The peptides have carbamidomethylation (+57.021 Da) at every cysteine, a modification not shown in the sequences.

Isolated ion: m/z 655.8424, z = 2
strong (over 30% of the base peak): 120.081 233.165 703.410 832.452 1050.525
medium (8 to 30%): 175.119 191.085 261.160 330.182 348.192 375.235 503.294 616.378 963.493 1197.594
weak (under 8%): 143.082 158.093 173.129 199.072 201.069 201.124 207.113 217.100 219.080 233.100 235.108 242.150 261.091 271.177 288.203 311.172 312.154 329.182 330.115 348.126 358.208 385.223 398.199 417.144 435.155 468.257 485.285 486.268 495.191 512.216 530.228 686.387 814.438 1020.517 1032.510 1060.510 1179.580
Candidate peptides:
- IFSMESIQSLR | 99%
Monoisotopic mass: 1309.6700 Da
Mass error: +0.2 ppm
Explained intensity: 93%
Bonds covered: 10 of 10
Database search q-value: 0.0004
Observed mass: 1309.670 Da
Order not fixed by the main ion series: none
Annotation: [(120.081, "F immonium"), (158.093, "y1-NH3"), (173.129, "SI-CO internal"), (175.119, "y1"), (191.085, "SM-CO internal"), (201.069, "SM-H2O internal"), (201.124, "SI internal"), (207.113, "FS-CO internal"), (219.080, "SM internal"), (233.165, "a2"), (235.108, "FS internal"), (242.150, "IQ internal"), (261.091, "ME internal"), (261.160, "b2"), (271.177, "y2-NH3"), (288.203, "y2"), (311.172, "SIQ-H2O internal"), (329.182, "SIQ internal"), (330.182, "b3-H2O"), (348.192, "b3"), (358.208, "y3-NH3"), (375.235, "y3"), (435.155, "SMES internal"), (485.285, "y4-H2O"), (486.268, "y4-NH3"), (495.191, "FSME internal"), (503.294, "y4"), (616.378, "y5"), (686.387, "y6-NH3"), (703.410, "y6"), (814.438, "y7-H2O"), (832.452, "y7"), (963.493, "y8"), (1032.510, "y9-H2O"), (1050.525, "y9"), (1179.580, "y10-H2O"), (1197.594, "y10")]

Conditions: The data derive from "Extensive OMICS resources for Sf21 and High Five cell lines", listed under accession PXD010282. Organisms in this study: Spodoptera frugiperda and Trichoplusia ni. Sample details: strain: Sf21; material: cells; extract: tryptic peptides, high pH reversed-phase prefractionated; method: MaxQuant Andromeda peak list, HCD FTMS. The peptides come from proteins digested with trypsin. Fragments with a clear isotope pattern were recalculated as singly charged ions.